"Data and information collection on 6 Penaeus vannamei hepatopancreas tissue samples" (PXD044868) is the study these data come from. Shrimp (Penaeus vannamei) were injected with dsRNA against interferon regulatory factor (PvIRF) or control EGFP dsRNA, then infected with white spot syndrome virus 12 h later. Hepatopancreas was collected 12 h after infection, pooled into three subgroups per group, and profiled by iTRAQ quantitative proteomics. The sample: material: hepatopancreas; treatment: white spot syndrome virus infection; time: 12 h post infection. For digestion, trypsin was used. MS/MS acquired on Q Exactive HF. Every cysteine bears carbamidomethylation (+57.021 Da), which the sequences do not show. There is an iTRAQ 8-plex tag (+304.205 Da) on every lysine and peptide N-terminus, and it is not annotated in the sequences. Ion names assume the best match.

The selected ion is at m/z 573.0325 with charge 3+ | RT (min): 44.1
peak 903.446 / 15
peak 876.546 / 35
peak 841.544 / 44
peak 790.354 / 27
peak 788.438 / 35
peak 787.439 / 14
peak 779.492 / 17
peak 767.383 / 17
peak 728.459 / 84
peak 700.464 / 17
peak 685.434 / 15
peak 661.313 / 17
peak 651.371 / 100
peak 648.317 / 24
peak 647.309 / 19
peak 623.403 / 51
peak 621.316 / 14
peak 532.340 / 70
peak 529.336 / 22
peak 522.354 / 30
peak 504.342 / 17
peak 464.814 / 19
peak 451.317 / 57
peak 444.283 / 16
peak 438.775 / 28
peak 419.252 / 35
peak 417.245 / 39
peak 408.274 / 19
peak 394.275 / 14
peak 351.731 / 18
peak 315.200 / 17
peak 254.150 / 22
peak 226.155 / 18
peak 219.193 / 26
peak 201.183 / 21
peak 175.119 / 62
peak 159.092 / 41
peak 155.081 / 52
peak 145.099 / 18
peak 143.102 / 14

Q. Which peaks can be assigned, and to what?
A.
* 254.150 = int(PGV)
* 419.252 = b1+
* 438.775 = y6++
* 451.317 = y1+
* 504.342 = a2+
* 522.354 = y2+
* 532.340 = b2+
* 623.403 = y3+
* 700.464 = a4+
* 728.459 = b4+
* 779.492 = y5+
* 841.544 = b5+
* 876.546 = y6+

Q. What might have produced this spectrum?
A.
* NLPVIPGVTAK - 99%
Probable second peptide in the scan: RIQLLEEDLER (3+), giving y1+ 175.119, y3+ 417.245, y5+ 661.313, y6+ 790.354, y7+ 903.446